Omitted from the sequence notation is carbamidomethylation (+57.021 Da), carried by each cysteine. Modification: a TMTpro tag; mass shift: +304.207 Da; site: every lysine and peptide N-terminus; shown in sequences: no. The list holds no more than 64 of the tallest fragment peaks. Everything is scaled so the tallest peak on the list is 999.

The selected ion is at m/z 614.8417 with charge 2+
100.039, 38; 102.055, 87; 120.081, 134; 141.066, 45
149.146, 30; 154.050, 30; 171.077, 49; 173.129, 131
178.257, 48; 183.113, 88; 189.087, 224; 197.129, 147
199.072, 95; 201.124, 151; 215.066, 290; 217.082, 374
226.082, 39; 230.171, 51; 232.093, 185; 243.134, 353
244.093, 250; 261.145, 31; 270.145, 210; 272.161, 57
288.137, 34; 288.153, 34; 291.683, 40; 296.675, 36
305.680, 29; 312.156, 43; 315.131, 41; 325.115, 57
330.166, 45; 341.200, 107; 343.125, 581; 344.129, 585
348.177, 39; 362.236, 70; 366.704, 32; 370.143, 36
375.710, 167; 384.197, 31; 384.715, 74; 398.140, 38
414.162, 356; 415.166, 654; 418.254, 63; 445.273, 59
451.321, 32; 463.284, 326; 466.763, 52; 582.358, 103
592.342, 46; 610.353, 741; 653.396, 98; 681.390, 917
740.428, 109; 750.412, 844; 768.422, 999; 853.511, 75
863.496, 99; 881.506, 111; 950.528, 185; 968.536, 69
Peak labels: y2 +EL = 261.145 | y3 +S = 348.177 | b1 +G = 362.236 | b2 +T = 463.284 | b3 +F = 610.353 | b4 +A = 681.390 | b5 +S = 768.422 | b6 +L = 881.506 | b7 +S = 968.536 | y2-H2O = 243.134 | y3-H2O = 330.166 | b2-H2O = 445.273 | b3-H2O = 592.342 | b5-H2O = 750.412 | b6-H2O = 863.496 | b7-H2O = 950.528 | a3 = 582.358 | a4 = 653.396 | a5 = 740.428 | a6 = 853.511 | int SL-CO = 173.129 | int SL-H2O = 183.113 | int SE-CO = 189.087 | int SE-H2O = 199.072 | int SL = 201.124 | int SE = 217.082 | int SLS-H2O = 270.145 | int ASL = 272.161 | int SLS = 288.153 | imm. E = 102.055 | imm. F = 120.081
First choice: GTFASLSEL
Estimated confidence: confident
Mods: only the fixed ones
Monoisotopic mass: 1227.6672 Da
Precursor error: +1.4 ppm
Matched intensity: 62%
Termini: one end was not made by the enzyme
Residues whose order the peaks leave open: E8-L9

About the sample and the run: The sample material stems from Mus musculus. Conditions of this sample: material: heart. Digestion of the proteins employed trypsin. Mass spectrometer Orbitrap Fusion Lumos, fragmentation HCD.